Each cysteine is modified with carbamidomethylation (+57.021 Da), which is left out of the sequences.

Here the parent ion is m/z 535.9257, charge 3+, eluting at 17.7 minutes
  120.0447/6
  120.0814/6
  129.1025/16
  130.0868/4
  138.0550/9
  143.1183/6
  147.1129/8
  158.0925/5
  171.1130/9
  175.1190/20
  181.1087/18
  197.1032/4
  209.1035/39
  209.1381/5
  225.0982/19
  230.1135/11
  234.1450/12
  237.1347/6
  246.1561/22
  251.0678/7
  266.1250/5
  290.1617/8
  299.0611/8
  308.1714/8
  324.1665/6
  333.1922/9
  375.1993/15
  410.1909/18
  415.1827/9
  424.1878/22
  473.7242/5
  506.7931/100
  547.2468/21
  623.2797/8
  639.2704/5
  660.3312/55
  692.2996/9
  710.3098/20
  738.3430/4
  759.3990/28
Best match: HAVAEDSHVLGDEAR
Conf.: 99%
PTMs: none
Precursor mass error: +0.6 ppm
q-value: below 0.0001
Protein: Phosphoglycerate mutase family protein (MXAN_4780, Q1D331)
Protein positions: 13-27
Taxon: Myxococcus xanthus
Neutral mass: 1604.755 Da
Residues the ladder does not order: H1-A2, A4-D6, G11-D12
Fragment matches:
  120.0447/6 = none
  120.0814/6 = none
  129.1025/16 = none
  130.0868/4 = none
  138.0550/9 = none
  143.1183/6 = internal-AV-CO
  147.1129/8 = none
  158.0925/5 = y1-NH3
  171.1130/9 = internal-AV
  175.1190/20 = y1
  181.1087/18 = a2
  197.1032/4 = internal-SH-CO
  209.1035/39 = b2
  209.1381/5 = internal-HV-CO
  225.0982/19 = internal-SH
  230.1135/11 = none
  234.1450/12 = none
  237.1347/6 = internal-HV
  246.1561/22 = y2
  251.0678/7 = none
  266.1250/5 = none
  290.1617/8 = b3-H2O
  299.0611/8 = none
  308.1714/8 = b3
  324.1665/6 = internal-SHV
  333.1922/9 = none
  375.1993/15 = y3
  410.1909/18 = none
  415.1827/9 = b8-H2O 2+
  424.1878/22 = b8 2+
  473.7242/5 = b9 2+
  506.7931/100 = none
  547.2468/21 = y5
  623.2797/8 = b6
  639.2704/5 = none
  660.3312/55 = y6
  692.2996/9 = b7-H2O
  710.3098/20 = b7
  738.3430/4 = none
  759.3990/28 = y7

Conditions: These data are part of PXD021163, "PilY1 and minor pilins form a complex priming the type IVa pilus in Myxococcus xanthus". The specimen is from Myxococcus xanthus DK 1622. Recorded for this sample: strain: DK1622 derivative. The proteins had been digested by trypsin. Tandem mass spectra were obtained on Q Exactive.